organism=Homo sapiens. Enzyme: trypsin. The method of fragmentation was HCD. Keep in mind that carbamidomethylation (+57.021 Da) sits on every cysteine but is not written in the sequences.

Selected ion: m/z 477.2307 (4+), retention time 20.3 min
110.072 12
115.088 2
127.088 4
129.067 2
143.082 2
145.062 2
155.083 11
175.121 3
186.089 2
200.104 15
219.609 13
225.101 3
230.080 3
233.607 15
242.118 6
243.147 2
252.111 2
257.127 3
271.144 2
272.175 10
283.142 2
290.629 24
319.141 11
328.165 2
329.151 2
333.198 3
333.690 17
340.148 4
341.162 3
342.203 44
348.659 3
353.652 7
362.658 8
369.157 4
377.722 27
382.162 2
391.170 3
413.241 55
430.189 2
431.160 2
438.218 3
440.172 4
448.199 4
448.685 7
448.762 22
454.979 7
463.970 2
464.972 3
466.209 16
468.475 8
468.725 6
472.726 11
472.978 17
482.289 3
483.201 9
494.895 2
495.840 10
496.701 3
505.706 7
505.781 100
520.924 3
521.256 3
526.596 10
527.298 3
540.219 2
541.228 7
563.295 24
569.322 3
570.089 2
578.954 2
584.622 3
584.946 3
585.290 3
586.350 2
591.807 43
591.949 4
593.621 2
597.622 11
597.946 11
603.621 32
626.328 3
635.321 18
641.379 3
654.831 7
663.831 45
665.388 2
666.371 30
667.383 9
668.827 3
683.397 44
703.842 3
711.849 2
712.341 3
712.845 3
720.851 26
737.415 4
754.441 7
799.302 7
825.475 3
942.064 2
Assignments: 505.781 y11++ | 413.241 y8++ | 663.831 y15++ | 683.397 y6 | 342.203 y6++ | 591.807 y13++ | 603.621 y20+++ | 666.371 y6-NH3 | 377.722 y7++ | 720.851 y16++ | 563.295 y12++ | 290.629 b6++ | 448.762 y9++ | 635.321 y14++ | 472.978 prec-NH3++++ | 333.690 y6-NH3++ | 466.209 b5 | 233.607 b5++ | 200.104 internal GAA | 110.072 immonium H | 155.083 b2 | 472.726 prec-H2O++++ | 319.141 b7++ | 526.596 y17+++ | 272.175 y2 | 362.658 b8++ | 353.652 b8-H2O++ | 448.685 b10++ | 654.831 y15-H2O++ | 541.228 b13++ | 754.441 y7 | 505.706 b12++ | 242.118 b3 | 448.199 b5-H2O | 127.088 a2 | 737.415 y7-NH3 | 369.157 internal GSSH | 440.172 b10-NH3++ | 333.198 y6-H2O++ | 584.622 y19+++ | 257.127 internal GGAA | 496.701 b12-H2O++ | 626.328 y14-H2O++ | 175.121 y1 | 569.322 y5-NH3 | 230.080 internal GDG | 712.845 y16-NH3++ M+1 | 391.170 b9++ | 712.341 y16-NH3++ | 825.475 y8 | 225.101 internal SH | 482.289 y4-NH3 | 271.144 internal GAAA | 129.067 internal GA | 711.849 y16-H2O++ | 586.350 y5 | 186.089 internal GGA | 143.082 internal AA | 252.111 internal HN | 382.162 b9-H2O++ | 145.062 internal GS | 329.151 b4 | 665.388 y6-H2O | 115.088 internal AA-CO
Sequence: PGSSHNGSGDGGAAAPSARPR 0.99
PTMs: none
Elemental formula: C75H120N30O29
Calculated monoisotopic mass: 1904.8837 Da
Precursor mass error: +5.2 ppm
Cleavages seen: 17 of 20
Observed mass: 1904.894 Da